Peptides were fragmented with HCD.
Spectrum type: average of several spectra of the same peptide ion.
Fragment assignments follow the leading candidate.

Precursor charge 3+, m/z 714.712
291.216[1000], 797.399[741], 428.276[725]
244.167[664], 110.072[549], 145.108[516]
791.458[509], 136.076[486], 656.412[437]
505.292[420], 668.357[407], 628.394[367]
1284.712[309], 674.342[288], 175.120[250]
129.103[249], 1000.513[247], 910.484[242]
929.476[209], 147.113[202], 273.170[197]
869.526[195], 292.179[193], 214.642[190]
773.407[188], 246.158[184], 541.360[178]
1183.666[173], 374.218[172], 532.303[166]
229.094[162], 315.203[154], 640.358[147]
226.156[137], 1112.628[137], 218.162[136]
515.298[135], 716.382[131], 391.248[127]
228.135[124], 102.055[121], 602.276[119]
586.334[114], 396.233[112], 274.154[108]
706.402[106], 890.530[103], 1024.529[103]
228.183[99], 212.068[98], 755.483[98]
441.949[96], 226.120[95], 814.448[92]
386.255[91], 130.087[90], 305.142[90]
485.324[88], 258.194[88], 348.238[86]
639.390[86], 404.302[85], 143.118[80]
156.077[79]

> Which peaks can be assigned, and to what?
291.216: y1, 428.276: y2, 214.642: y2++, 541.360: y3, 628.394: y4, 791.458: y5, 396.233: y5++, 890.530: y6, 292.179: b1, 391.248: b2, 505.292: b3, 668.357: b4, 797.399: b5, 910.484: b6, 1024.529: b7, 640.358: a4, 228.135: internal IN, 229.094: internal NN, 102.055: immonium E, 110.072: immonium H, 136.076: immonium Y, 145.108: intact tag

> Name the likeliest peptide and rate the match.
(+144.10)-FVNYEINNNVYSLHK(+144.10) (prob. 99%)